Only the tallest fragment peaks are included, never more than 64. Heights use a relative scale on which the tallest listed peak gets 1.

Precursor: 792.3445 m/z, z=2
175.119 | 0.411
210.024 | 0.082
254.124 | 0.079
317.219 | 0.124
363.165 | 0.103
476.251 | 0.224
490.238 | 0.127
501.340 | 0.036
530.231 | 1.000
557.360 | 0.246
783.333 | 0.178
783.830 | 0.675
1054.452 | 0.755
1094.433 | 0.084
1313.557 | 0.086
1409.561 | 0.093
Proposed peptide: NRSGDGTYNEWER
Confidence: very likely
Formula: C65H94N22O25
Theoretical neutral mass: 1582.6760 Da
Organism: Pseudomonas putida
Neutral mass: 1582.674 Da
Order not shown by the fragments: N1-R2, S3-D5, G6-E10, W11-E12
Peak identities:
175.119 | 0.411 "y1"
210.024 | 0.082 "unknown"
254.124 | 0.079 "b2-NH3"
317.219 | 0.124 "unknown"
363.165 | 0.103 "unknown"
476.251 | 0.224 "unknown"
490.238 | 0.127 "y3"
501.340 | 0.036 "unknown"
530.231 | 1.000 "b5"
557.360 | 0.246 "unknown"
783.333 | 0.178 "precursor-H2O²⁺"
783.830 | 0.675 "precursor-NH3²⁺"
1054.452 | 0.755 "y8"
1094.433 | 0.084 "b10"
1313.557 | 0.086 "y11"
1409.561 | 0.093 "b12"

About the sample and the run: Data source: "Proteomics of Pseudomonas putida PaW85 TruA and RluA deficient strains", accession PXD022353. Source species: Pseudomonas putida KT2440. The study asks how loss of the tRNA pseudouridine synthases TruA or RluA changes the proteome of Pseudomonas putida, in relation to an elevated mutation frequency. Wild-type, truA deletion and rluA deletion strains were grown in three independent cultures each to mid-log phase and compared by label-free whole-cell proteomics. Cells grown in M9 glucose + casamino acids to mid-log (OD580 ~1.0); whole-cell proteome trypsin digested; label-free LC-MS/MS on Agilent 1200 nanoLC with LTQ Orbitrap XL; MaxQuant/Perseus quantification. The sample: strain: PaW85 (KT2440 isogenic); material: whole cells; genotype: truA deletion; medium: M9 glucose + casamino acids; time: mid-log phase. The protease used was trypsin. For these measurements the instrument was LTQ Orbitrap XL.